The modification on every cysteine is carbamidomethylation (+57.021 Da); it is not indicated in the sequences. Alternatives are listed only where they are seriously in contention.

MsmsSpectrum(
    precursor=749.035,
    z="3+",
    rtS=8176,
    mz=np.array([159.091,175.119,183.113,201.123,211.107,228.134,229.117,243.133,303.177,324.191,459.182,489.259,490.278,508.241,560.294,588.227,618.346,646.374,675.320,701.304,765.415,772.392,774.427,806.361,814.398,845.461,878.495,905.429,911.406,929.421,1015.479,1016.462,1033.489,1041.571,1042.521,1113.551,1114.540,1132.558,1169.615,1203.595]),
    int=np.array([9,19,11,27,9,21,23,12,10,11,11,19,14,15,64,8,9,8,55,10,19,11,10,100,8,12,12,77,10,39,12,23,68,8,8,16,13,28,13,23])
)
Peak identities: 159.091 -> imm W, 175.119 -> y1, 201.123 -> a2, 211.107 -> b2-H2O, 228.134 -> internal VQ, 229.117 -> b2, 243.133 -> internal LE, 303.177 -> y2, 324.191 -> b3-H2O, 489.259 -> y3, 508.241 -> y8-H2O++, 560.294 -> y4, 675.320 -> y5, 806.361 -> y6, 814.398 -> b8, 905.429 -> y7, 911.406 -> b9-H2O, 929.421 -> b9, 1015.479 -> y8-H2O, 1016.462 -> y8-NH3, 1033.489 -> y8, 1113.551 -> b11, 1114.540 -> y9-H2O, 1132.558 -> y9, 1203.595 -> y10
Peptide: EVLEGTANDLAVQVMDAWQR (confidence 99%)
PTMs: none
Molecular formula: C96H153N27O33S
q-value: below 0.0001
Protein: DUF2066 domain-containing protein (B9G79_08750, A0A1Z3N890)
Organism: Bdellovibrio bacteriovorus
Residues whose order the peaks leave open: E1-V2, L3-N8

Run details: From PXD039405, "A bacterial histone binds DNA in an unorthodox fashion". Whole cell extracts or sucrose-gradient fractions digested with LysC/trypsin (iST PreOmics kit); nano-LC C18 with DMSO/formic acid gradients; data-dependent positive mode on Q Exactive (HCD) or LTQ Orbitrap Velos (CID); MaxQuant label-free quantification. Sample details: organism: Bdellovibrio bacteriovorus; material: cells; extract: whole cell extract; method: Q Exactive, HCD, 120 min gradient. Proteins were proteolysed with trypsin. Fragmentation method: HCD.